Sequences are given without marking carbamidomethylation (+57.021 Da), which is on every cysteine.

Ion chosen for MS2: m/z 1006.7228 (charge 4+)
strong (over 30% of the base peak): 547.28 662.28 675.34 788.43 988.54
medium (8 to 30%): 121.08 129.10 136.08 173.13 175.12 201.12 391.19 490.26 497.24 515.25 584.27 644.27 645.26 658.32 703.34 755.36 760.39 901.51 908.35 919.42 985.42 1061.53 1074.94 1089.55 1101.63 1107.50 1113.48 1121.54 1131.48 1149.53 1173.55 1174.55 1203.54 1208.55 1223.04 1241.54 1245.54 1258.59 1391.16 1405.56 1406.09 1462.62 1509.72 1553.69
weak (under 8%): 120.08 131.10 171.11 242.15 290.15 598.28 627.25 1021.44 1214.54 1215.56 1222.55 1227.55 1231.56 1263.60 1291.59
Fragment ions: none
Likeliest peptide: no peptide assigned
Neutral mass: 4022.862 Da

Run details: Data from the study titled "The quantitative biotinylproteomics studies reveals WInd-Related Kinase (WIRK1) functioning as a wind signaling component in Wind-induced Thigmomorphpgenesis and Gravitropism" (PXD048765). The biological material was derived from Arabidopsis thaliana. Recorded for this sample: material: aerial parts; treatment: wind 4 m/s for 5 min; genotype: MKK2-TurboID transgenic. Spectra from Orbitrap Fusion Lumos.